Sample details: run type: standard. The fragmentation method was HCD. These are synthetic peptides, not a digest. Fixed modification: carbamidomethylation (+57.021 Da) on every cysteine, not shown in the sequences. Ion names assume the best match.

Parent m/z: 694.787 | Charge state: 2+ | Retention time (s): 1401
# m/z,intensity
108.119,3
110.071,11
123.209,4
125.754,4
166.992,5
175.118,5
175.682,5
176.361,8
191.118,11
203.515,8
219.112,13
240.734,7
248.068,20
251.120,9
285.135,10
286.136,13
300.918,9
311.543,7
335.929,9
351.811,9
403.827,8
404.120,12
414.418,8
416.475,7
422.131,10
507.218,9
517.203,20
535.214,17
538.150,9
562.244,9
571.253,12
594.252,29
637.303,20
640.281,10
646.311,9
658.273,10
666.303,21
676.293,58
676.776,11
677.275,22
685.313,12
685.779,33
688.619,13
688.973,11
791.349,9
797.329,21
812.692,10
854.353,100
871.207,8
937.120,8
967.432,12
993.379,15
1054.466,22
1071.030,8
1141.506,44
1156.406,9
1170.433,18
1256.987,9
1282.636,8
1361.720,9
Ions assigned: {"175.118": "y1", "248.068": "b2", "404.120": "b4-H2O", "422.131": "b4", "507.218": "a5", "517.203": "b5-H2O", "535.214": "b5", "562.244": "y11-H2O 2+", "571.253": "y11 2+", "637.303": "y6", "685.779": "parent-H2O 2+", "797.329": "y7", "854.353": "y8", "967.432": "y9", "1054.466": "y10", "1141.506": "y11"}
Plausible peptides:
#1 SCSSLGCGSNGFR | 0.99
Share of listed intensity explained: 42%
Observed mass: 1387.559 Da
Residues the ladder does not order: S1-C2, G8-F12